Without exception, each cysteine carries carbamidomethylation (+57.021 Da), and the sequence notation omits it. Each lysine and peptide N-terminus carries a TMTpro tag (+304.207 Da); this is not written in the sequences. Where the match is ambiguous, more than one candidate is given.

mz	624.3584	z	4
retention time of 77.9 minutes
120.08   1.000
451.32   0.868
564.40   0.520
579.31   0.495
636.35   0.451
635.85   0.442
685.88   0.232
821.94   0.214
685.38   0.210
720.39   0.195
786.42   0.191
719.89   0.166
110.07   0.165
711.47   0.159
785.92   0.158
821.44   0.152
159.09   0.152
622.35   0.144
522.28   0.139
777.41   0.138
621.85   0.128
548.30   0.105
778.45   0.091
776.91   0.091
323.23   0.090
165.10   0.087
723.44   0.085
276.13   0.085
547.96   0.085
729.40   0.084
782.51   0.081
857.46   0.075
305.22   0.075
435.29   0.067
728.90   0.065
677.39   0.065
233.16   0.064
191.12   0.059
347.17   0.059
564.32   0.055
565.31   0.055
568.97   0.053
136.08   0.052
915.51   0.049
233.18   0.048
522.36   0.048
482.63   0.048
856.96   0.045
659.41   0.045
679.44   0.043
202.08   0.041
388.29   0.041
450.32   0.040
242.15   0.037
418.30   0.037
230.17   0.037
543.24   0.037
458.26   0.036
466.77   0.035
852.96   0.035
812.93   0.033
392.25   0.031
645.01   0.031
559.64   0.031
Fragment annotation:
- Imm-H, 110.07
- Imm-F, 120.08
- int SN, 202.08
- whole tag, 305.22
- y1, 451.32
- b6²⁺, 458.26
- b7²⁺, 522.28
- y2, 564.40
- b8²⁺, 579.31
- b9²⁺, 635.85
- b9²⁺+i, 636.35
- b4, 677.39
- b10²⁺, 685.38
- b10²⁺+i, 685.88
- y3, 711.47
- b11-H2O²⁺, 719.89
- b11-H2O²⁺+i, 720.39
- b11²⁺, 728.90
- b11²⁺+i, 729.40
- b12-H2O²⁺, 776.91
- b12-H2O²⁺+i, 777.41
- b5, 778.45
- y4, 782.51
- b12²⁺, 785.92
- b12²⁺+i, 786.42
- b13-NH3²⁺, 812.93
- b13²⁺, 821.44
- b13²⁺+i, 821.94
- b14²⁺, 856.96
- b14²⁺+i, 857.46
- b6, 915.51
Proposed sequence: GAMITHQNIVSNAAAFLK (almost certain, 99%)
Chemical formula: C99[13C]14H186N26[15N]4O30S | Calculated mass: 2493.4023 Da | Precursor mass error: +0.9 ppm | Matched intensity: 77% | Cleavages seen: 14 of 17 | Protein match: Long-chain-fatty-acid--CoA ligase 5 (ACSL5, Q9ULC5) | Protein positions: 270-287 | Taxon: Homo sapiens

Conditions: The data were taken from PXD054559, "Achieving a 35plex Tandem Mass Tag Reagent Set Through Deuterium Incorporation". Source species: Homo sapiens. Sample details: material: cells. Proteolysis: trypsin. The data were collected using HCD fragmentation.